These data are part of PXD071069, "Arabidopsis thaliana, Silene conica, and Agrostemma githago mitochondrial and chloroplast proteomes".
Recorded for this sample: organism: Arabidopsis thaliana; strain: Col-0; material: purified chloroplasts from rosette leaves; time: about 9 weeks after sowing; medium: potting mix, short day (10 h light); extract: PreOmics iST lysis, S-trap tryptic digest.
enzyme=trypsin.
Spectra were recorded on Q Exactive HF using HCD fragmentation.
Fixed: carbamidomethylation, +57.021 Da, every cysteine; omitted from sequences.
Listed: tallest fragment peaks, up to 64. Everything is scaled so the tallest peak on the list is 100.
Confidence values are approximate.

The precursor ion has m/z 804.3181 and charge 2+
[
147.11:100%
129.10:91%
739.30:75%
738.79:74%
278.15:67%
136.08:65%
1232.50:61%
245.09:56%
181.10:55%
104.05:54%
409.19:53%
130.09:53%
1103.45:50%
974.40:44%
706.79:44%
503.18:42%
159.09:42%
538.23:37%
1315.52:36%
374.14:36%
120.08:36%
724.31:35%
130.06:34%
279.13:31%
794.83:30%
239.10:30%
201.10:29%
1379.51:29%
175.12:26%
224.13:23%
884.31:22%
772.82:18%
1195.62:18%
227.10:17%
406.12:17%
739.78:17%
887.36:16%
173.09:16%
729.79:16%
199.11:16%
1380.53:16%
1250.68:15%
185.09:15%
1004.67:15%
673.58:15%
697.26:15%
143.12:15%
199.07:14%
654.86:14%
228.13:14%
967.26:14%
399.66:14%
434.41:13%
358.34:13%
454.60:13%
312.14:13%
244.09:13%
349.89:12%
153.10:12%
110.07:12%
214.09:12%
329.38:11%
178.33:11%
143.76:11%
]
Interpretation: MPM(+15.99)EESYWEMMK, probability 0.65; alternatively M(+15.99)PMEESYWEMMK, probability 0.35
Positional isomers that this scan does not fully resolve.
Neutral mass: 1606.622 Da
Assigned peaks (first sequence):
[
147.11:100% y1
129.10:91% y1-H2O
739.30:75% y11++ 13C
738.79:74% y11++
278.15:67% y2
136.08:65% imm(Y)
1232.50:61% y9
245.09:56% PM(+15.99) internal
181.10:55% ?
104.05:54% imm(M)
409.19:53% y3
130.09:53% y1-NH3
1103.45:50% y8
974.40:44% y7
706.79:44% y11-CH4SO++
503.18:42% PM(+15.99)EE internal
159.09:42% imm(W)
538.23:37% y4
1315.52:36% y10-CH4SO
374.14:36% PM(+15.99)E internal
120.08:36% ?
724.31:35% y5
130.06:34% ?
279.13:31% ?
794.83:30% ?
239.10:30% ?
201.10:29% a2
1379.51:29% y10
175.12:26% ?
224.13:23% ?
884.31:22% b7
772.82:18% ?
1195.62:18% ?
227.10:17% ?
406.12:17% M(+15.99)EE internal
739.78:17% ?
887.36:16% ?
173.09:16% ?
729.79:16% y11-H2O++
199.11:16% ?
1380.53:16% ?
1250.68:15% ?
185.09:15% ?
1004.67:15% ?
673.58:15% ?
697.26:15% ?
143.12:15% ?
199.07:14% ?
654.86:14% ?
228.13:14% ?
967.26:14% ?
399.66:14% ?
434.41:13% ?
358.34:13% ?
454.60:13% ?
312.14:13% b3-CH4SO
244.09:13% ?
349.89:12% ?
153.10:12% ?
110.07:12% ?
214.09:12% ?
329.38:11% ?
178.33:11% ?
143.76:11% ?
]